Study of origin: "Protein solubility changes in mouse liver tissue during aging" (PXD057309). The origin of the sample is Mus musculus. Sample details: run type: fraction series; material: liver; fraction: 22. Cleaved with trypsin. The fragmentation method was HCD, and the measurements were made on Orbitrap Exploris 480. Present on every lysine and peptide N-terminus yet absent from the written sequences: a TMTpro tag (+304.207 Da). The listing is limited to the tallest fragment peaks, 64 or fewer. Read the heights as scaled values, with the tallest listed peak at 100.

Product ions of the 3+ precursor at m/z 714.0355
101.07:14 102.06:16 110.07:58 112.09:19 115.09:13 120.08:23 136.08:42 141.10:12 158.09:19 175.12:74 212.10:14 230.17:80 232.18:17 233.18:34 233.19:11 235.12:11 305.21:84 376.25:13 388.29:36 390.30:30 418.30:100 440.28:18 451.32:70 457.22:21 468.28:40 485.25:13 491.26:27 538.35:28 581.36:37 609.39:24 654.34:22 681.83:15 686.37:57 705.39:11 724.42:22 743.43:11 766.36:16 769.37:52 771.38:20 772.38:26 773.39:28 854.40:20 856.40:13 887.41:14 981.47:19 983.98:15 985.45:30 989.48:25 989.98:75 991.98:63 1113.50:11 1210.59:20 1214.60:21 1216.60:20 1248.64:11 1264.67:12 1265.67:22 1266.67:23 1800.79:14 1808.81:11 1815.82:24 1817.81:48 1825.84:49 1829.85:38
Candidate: YGEDSEQFRDASK
Estimated confidence: 99%
PTMs: only the fixed ones
Molecular formula: C80[13C]14H144N20[15N]4O32
Precursor mass error: +5.5 ppm
Explained intensity: 33%
Bonds covered: 10 of 12
Source protein: Renin receptor (Atp6ap2, Q9CYN9)
Protein positions: 227-239
Species: Mus musculus
Precursor neutral mass: 2139.085 Da
Order not shown by the fragments: G2-E3, F8-R9
What each peak is:
101.07 14 Imm-Q
102.06 16 Imm-E
110.07 58 n/a
112.09 19 Imm-R-NH3
115.09 13 n/a
120.08 23 Imm-F
136.08 42 Imm-Y
141.10 12 n/a
158.09 19 n/a
175.12 74 n/a
212.10 14 n/a
230.17 80 n/a
232.18 17 n/a
233.18 34 n/a
233.19 11 n/a
235.12 11 n/a
305.21 84 whole tag
376.25 13 n/a
388.29 36 n/a
390.30 30 n/a
418.30 100 n/a
440.28 18 a1
451.32 70 y1
457.22 21 n/a
468.28 40 b1
485.25 13 n/a
491.26 27 n/a
538.35 28 y2
581.36 37 n/a
609.39 24 y3
654.34 22 b3
681.83 15 n/a
686.37 57 y9^2
705.39 11 n/a
724.42 22 y4
743.43 11 n/a
766.36 16 b10^2
769.37 52 b4
771.38 20 n/a
772.38 26 n/a
773.39 28 n/a
854.40 20 n/a
856.40 13 b5
887.41 14 n/a
981.47 19 n/a
983.98 15 n/a
985.45 30 b6
989.48 25 n/a
989.98 75 n/a
991.98 63 n/a
1113.50 11 b7
1210.59 20 n/a
1214.60 21 n/a
1216.60 20 n/a
1248.64 11 n/a
1264.67 12 n/a
1265.67 22 n/a
1266.67 23 y8-H2O
1800.79 14 n/a
1808.81 11 n/a
1815.82 24 n/a
1817.81 48 n/a
1825.84 49 n/a
1829.85 38 n/a